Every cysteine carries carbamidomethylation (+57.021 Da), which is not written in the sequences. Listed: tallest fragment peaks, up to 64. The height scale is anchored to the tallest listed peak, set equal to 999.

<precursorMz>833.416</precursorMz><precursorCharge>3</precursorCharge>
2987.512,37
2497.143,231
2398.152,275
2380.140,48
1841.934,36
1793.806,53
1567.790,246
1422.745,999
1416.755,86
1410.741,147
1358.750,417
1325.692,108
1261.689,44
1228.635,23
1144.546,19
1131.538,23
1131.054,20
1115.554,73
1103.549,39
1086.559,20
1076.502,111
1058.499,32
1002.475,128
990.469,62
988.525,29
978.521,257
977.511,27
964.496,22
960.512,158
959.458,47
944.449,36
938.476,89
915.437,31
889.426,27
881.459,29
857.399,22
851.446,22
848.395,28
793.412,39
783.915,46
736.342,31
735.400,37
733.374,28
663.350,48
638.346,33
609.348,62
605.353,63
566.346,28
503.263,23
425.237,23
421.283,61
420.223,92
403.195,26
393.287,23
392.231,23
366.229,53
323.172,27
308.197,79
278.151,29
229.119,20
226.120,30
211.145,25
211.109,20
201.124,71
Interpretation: EVDK[+4.0251]T[+79.9663]PPPQPPLISSM[+15.9949]DSISQK[+4.0251] (prob. 0.90)
Modified residues: a SILAC label on K4, phosphorylation on T5, oxidation on M16 and a SILAC label on K22 | Explained intensity: 56% | Bonds covered: 9 of 21 | Source protein: Ankyrin repeat and SAM domain-containing protein 1A (ANKS1A, Q92625) | Taxon: Homo sapiens | Precursor neutral mass: 2497.226 Da | Residues the ladder does not order: E1-V2, D3-Q9, S15-D17, S18-I19, S20-K22
Fragment ions: y13 1422.745; y13-CH4SO 1358.750; b9-H3PO4 978.521; y9 1002.475; b9 1076.502; y12 1325.692; internal PPPQ 420.223; y9-CH4SO 938.476; internal PPL 308.197; y10 1115.554; a2 201.124; internal PPLI 421.283; y3 366.229; y12^2 663.350; y12-CH4SO 1261.689; b9-H2O 1058.499; y8 915.437; internal PQ 226.120; y5 566.346; internal PPQ 323.172; internal PL 211.145; y11 1228.635; y8-CH4SO 851.446; b2-H2O 211.109; b2 229.119

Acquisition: Biological source: Homo sapiens. The protein sample was treated with trypsin for digestion. MS/MS acquired on Q Exactive HF-X. The software merged each recognised isotope cluster into one peak at charge 1.